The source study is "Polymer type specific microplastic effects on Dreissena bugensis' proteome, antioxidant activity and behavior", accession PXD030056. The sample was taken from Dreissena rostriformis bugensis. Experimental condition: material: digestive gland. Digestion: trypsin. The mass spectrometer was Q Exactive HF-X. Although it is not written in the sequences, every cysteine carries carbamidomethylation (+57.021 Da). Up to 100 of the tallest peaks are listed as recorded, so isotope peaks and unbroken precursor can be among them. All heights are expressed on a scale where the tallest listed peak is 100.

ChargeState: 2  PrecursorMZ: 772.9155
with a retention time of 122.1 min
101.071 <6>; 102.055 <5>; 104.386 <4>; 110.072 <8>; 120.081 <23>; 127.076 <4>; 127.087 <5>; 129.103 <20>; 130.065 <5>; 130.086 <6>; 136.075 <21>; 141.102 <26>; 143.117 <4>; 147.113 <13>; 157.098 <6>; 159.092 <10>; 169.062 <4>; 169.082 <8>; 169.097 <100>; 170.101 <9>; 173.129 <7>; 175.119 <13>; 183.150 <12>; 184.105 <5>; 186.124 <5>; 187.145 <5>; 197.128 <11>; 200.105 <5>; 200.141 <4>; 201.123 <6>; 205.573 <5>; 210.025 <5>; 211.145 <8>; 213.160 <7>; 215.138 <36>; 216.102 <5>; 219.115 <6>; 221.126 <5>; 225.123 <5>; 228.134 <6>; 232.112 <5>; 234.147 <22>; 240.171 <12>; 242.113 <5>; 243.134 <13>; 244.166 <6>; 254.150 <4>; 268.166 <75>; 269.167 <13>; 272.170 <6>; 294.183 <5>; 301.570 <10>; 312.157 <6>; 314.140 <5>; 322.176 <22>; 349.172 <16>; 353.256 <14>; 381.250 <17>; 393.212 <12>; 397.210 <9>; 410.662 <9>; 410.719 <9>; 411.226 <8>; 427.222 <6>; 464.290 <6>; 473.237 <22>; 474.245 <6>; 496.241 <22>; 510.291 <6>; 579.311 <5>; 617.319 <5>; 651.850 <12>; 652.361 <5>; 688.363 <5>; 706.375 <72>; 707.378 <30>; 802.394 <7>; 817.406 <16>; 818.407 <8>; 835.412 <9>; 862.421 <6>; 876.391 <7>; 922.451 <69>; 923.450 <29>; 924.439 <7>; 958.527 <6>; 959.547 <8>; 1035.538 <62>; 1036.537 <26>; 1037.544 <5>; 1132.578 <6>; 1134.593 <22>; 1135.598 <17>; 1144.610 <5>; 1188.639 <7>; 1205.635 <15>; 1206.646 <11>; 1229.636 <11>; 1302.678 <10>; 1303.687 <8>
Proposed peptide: not identified